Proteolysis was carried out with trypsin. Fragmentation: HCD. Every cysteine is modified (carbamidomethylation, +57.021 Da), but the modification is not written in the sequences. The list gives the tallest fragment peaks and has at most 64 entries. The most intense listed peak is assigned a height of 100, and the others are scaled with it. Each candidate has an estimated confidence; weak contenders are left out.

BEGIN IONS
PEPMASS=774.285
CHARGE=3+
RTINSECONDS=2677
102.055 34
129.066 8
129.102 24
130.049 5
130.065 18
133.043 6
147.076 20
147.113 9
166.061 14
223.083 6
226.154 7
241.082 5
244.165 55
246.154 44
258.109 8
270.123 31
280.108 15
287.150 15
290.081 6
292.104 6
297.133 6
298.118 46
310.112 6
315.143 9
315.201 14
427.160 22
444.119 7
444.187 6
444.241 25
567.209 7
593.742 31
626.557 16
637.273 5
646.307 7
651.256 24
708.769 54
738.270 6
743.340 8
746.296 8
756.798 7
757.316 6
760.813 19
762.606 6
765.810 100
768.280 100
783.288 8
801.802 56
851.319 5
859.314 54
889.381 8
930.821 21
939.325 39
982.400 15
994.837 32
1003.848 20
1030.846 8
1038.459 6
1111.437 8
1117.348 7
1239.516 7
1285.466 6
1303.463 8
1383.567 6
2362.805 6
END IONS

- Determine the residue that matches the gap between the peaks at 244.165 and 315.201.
  Measured gap 71.036 versus residue mass 71.037: a match to alanine (A).

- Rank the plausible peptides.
  QWECDGEN[Deamidated]DCHDQSDEAPK
Estimated probability: 99%
Also possible: nothing close

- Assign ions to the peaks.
  102.055 → Imm-E
129.102 → y1-H2O+
133.043 → Imm-C(cam)
147.113 → y1+
226.154 → y2-H2O+
244.165 → y2+
287.150 → a2+
290.081 → internal EC
297.133 → b2-H2O+
298.118 → b2-NH3+
315.143 → b2+
315.201 → y3+
427.160 → b3-NH3+
444.187 → b3+
444.241 → y4+
593.742 → y10++
626.557 → y16+++
646.307 → y6+
651.256 → y11++
708.769 → y12++
768.280 → p-H2O+++
801.802 → y14++
859.314 → y15++
889.381 → y8+
930.821 → y16-NH3++
939.325 → y16++
1003.848 → y17++
1117.348 → b9-H2O+